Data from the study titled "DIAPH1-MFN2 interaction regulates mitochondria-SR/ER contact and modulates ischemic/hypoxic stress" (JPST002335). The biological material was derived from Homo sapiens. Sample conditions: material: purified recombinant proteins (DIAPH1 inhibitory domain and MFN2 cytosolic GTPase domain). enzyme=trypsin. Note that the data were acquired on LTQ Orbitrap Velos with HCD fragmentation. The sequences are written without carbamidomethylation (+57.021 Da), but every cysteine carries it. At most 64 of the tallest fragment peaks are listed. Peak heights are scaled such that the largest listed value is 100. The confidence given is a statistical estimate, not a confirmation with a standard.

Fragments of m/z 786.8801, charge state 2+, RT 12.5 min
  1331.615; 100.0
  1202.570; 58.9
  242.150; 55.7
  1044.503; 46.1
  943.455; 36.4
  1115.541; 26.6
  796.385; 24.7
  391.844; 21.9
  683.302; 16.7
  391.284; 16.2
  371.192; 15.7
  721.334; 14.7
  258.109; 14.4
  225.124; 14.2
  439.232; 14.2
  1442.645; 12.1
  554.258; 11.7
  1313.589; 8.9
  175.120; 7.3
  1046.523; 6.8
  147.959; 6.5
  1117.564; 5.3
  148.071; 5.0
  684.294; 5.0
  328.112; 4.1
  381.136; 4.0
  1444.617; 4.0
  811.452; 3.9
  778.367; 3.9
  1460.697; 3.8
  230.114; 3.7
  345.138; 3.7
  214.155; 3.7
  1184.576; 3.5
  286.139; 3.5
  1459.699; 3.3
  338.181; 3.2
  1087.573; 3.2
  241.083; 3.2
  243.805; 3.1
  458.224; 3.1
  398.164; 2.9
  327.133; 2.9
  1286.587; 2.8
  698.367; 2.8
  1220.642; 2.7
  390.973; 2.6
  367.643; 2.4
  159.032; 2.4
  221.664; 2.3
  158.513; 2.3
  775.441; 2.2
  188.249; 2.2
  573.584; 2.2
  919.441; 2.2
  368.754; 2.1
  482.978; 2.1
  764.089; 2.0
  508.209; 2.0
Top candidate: IQESATFLEDTYR
Match confidence: 0.99
Elemental formula: C69H105N17O25
Calculated mass: 1571.7468 Da
Precursor mass error: -0.7 ppm
Share of listed intensity explained: 76%
Specificity: one end was not made by the enzyme
Assigned peaks:
* 175.12 = y1
* 338.18 = y2
* 439.23 = y3
* 554.26 = y4
* 683.30 = y5
* 796.39 = y6
* 943.46 = y7
* 1044.50 = y8
* 1115.54 = y9
* 1202.57 = y10
* 1331.62 = y11
* 242.15 = b2
* 371.19 = b3
* 458.22 = b4
* 1442.65 = y12-NH3
* 721.33 = y12-H2O 2+
* 225.12 = b2-NH3
* 214.16 = a2
* 778.37 = parent-NH3 2+
* 230.11 = internal QE-CO
* 258.11 = internal QE
* 327.13 = internal QES-H2O
* 345.14 = internal QES